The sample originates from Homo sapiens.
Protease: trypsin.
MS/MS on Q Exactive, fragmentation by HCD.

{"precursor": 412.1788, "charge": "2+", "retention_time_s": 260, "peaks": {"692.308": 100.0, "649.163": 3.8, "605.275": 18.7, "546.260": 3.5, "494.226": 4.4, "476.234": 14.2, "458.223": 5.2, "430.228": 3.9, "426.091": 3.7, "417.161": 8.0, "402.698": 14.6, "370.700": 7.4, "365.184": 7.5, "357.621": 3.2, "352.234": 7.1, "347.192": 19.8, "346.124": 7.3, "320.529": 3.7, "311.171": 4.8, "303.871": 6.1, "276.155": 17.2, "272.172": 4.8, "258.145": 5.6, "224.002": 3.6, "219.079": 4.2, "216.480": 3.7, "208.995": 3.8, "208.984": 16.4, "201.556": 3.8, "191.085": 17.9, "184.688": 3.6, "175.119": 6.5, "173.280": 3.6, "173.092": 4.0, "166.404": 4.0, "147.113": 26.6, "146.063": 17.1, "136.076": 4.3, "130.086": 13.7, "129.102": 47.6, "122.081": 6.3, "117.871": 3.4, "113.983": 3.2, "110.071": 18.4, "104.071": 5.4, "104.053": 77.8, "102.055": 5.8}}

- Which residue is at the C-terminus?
  That is lysine (K).

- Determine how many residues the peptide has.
  7 residues long.

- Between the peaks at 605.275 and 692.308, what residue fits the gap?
  Gap 87.033: serine (S), residue mass 87.032.

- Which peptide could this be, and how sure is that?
  MSEEAEK
Probability correct: 99%

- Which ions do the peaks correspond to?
  y1 = 147.113; y2 = 276.155; y3 = 347.192; y4 = 476.234; y5 = 605.275; y6 = 692.308; b2 = 219.079; y1-18 = 129.102; y1-17 = 130.086; y2-18 = 258.145; y4-18 = 458.223; a2 = 191.085; SEE internal = 346.124; SEEA internal = 417.161; immonium E = 102.055; immonium M = 104.053

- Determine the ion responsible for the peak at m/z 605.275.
  m/z 605.275 represents y5, namely the last 5 residues (EEAEK), charge 1+.

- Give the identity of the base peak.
  m/z 692.308 corresponds to y6, i.e. the last 6 residues (SEEAEK), charge 1+.

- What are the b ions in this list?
  b2.

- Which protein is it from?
  Protein FAM177A1 (FAM177A1, Q8N128), residues 155 to 161.